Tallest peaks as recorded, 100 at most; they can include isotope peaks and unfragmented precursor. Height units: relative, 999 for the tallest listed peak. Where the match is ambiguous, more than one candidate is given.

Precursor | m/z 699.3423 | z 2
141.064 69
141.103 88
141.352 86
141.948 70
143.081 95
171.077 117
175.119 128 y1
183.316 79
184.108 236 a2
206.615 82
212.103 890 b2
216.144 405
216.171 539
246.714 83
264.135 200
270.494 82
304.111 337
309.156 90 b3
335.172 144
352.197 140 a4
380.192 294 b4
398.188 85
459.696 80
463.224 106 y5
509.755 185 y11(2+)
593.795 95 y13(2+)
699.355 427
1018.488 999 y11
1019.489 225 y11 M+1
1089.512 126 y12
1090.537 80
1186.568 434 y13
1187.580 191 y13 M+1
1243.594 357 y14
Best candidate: (+57.02)-PGPAPSGTNVGSSGR, 35%; none of these, 65%

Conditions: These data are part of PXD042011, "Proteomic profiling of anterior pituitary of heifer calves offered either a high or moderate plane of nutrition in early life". Sample organism: Bos taurus. The study asks how an enhanced plane of nutrition in early life affects the anterior pituitary proteome of heifer calves. Calves were fed a high or moderate plane of nutrition from 3 to 21 weeks of age. Anterior pituitary tissue was then harvested for label-free proteomics. The enzyme used for digestion was trypsin. Data were collected with HCD fragmentation on Q Exactive HF.